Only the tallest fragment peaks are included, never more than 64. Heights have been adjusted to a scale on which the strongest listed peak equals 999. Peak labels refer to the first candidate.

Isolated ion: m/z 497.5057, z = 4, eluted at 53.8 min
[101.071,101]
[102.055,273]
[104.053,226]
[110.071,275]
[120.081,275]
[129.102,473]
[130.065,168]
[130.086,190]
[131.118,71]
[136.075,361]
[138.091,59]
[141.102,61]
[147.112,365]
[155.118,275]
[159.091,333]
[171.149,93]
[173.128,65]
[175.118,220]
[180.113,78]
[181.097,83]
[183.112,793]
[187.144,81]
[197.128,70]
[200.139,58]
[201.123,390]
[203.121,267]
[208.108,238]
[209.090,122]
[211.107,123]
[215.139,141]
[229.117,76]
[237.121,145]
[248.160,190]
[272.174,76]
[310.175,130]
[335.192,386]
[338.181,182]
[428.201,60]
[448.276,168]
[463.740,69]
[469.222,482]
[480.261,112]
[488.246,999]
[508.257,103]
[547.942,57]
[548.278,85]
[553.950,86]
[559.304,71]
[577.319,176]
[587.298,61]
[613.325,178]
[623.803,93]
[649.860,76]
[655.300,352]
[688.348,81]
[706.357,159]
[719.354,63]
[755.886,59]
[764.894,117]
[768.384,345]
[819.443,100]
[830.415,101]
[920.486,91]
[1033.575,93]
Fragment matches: 129.102 is y1-H2O, 201.123 is a2, 335.192 is y3, 147.112 is y1, 110.071 is imm(H), 102.055 is a1, 104.053 is imm(M), 130.086 is y1-NH3, 248.160 is y2, 577.319 is y5, 448.276 is y4, 706.357 is y6, 310.175 is b3-H2O, 211.107 is b2-H2O, 764.894 is y13++, 830.415 is y14++, 819.443 is y7, 1033.575 is y9, 920.486 is y8, 553.950 is y14+++, 688.348 is y6-H2O, 229.117 is b2, 559.304 is y5-H2O, 755.886 is y13-H2O++
Suggested sequence: EVVMDDHKLTLEELSTK
Reliability: 99%
Next best: none in contention
PTMs: none; Formula: C85H143N21O31S; Calculated mass: 1985.9980 Da; Precursor mass error: -2.1 ppm; Explained intensity: 37%; Cleavages seen: 12 of 16

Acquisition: The sample under study is from Homo sapiens. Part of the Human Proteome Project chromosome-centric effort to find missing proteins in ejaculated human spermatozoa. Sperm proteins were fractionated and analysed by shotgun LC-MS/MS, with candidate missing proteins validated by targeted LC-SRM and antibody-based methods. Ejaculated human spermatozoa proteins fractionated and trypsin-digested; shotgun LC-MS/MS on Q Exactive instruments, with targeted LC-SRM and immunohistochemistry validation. The sample: material: ejaculated spermatozoa. The peptides result from digestion with trypsin. Fragmentation was done with HCD.